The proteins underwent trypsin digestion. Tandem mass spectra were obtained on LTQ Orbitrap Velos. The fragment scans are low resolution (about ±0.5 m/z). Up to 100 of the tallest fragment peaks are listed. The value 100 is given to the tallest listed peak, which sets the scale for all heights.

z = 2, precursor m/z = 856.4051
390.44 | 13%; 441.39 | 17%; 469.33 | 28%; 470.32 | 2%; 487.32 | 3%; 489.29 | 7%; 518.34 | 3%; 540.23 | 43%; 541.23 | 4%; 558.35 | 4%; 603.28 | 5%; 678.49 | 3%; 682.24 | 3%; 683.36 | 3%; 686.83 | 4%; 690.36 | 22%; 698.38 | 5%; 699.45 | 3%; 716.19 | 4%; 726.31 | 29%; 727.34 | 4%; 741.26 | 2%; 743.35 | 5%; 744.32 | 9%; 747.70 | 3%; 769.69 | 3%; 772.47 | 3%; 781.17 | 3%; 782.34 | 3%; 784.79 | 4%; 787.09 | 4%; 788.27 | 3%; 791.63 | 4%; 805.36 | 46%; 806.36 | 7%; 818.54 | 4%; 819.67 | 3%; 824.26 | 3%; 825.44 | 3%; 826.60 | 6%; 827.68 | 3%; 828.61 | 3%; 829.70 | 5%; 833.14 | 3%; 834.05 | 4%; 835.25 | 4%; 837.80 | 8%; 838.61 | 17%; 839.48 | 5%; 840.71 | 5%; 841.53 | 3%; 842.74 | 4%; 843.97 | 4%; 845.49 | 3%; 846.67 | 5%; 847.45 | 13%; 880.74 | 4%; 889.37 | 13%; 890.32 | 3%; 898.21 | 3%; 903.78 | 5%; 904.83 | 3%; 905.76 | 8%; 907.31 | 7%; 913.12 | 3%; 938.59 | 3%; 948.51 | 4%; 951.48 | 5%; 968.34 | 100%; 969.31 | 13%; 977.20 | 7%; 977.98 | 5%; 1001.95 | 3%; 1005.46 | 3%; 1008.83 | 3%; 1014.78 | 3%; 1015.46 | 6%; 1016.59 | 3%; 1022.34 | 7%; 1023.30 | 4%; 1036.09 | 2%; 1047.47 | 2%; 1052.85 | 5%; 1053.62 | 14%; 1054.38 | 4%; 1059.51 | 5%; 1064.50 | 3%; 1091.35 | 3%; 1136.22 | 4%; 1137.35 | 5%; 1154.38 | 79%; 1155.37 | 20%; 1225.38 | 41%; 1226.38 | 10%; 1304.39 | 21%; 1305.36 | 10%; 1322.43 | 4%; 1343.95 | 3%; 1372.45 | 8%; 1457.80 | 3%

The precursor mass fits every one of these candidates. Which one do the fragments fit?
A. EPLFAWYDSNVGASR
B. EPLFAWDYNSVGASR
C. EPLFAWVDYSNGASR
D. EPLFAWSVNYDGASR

Answer: A
Matched ions (b and y): 18 for A, 16 for B, 12 for C and 14 for D.

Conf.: very high, 99%
Matched peaks:
489.29: y5
603.28: y6
690.36: y7
805.36: y8
968.34: y9
1154.38: y10
1225.38: y11
487.32: b4
558.35: b5
744.32: b6
907.31: b7
1022.34: b8
1322.43: b11
469.33: b4-H2O
540.23: b5-H2O
726.31: b6-H2O
889.37: b7-H2O
1091.35: b9-H2O
1304.39: b11-H2O
847.45: prec-H2O 2+
470.32: b4-H2O M+1
541.23: b5-H2O M+1
727.34: b6-H2O M+1
806.36: y8 M+1
890.32: b7-H2O M+1
969.31: y9 M+1
1023.30: b8 M+1
1155.37: y10 M+1
1226.38: y11 M+1
1305.36: b11-H2O M+1